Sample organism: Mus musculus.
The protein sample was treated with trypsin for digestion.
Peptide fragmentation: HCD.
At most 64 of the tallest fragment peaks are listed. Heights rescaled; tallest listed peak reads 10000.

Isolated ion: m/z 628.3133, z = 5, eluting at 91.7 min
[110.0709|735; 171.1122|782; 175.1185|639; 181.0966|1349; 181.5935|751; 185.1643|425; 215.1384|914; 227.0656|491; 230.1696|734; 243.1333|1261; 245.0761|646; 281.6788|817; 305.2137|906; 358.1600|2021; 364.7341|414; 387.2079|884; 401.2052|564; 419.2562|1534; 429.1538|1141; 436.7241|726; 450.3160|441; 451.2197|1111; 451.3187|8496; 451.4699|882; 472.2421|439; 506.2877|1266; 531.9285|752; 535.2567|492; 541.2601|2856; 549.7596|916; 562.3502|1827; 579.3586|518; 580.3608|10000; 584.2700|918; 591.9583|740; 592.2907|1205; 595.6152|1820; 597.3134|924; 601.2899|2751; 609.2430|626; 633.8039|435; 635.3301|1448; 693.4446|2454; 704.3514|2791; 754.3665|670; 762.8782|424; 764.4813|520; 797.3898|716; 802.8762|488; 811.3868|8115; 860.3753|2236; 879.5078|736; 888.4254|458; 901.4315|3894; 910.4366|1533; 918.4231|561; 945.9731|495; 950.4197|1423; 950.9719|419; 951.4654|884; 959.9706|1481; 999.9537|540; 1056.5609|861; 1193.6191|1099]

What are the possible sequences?
* (tmtpro)-NSES(ph)PAAIHPC(cam)GNPTVIEDALEK(tmtpro), probability 99%

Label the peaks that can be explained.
{"110.0709": "immonium H", "215.1384": "internal IE-28", "227.0656": "internal ED-18", "243.1333": "internal IE", "245.0761": "internal ED", "281.6788": "y2-18(2+)", "305.2137": "cleaved tag", "358.1600": "internal IED", "419.2562": "b1", "429.1538": "internal PC(cam)GN", "451.3187": "y1", "506.2877": "b2", "562.3502": "y2-18", "580.3608": "y2", "597.3134": "b9-98(2+)", "635.3301": "b3", "693.4446": "y3", "704.3514": "b4-98", "754.3665": "b12-98(2+)", "764.4813": "y4", "811.3868": "b13-98(2+)", "860.3753": "b13(2+)", "879.5078": "y5", "910.4366": "b15-98(2+)", "950.4197": "b15-18(2+)", "959.9706": "b16-98(2+)", "999.9537": "b16-18(2+)", "1056.5609": "b8-98", "1193.6191": "b9-98"}

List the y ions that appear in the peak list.
y1, y2, y3, y4 and y5.

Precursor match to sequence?
The mass error is -3.1 ppm, as the calculated m/z is 628.3152.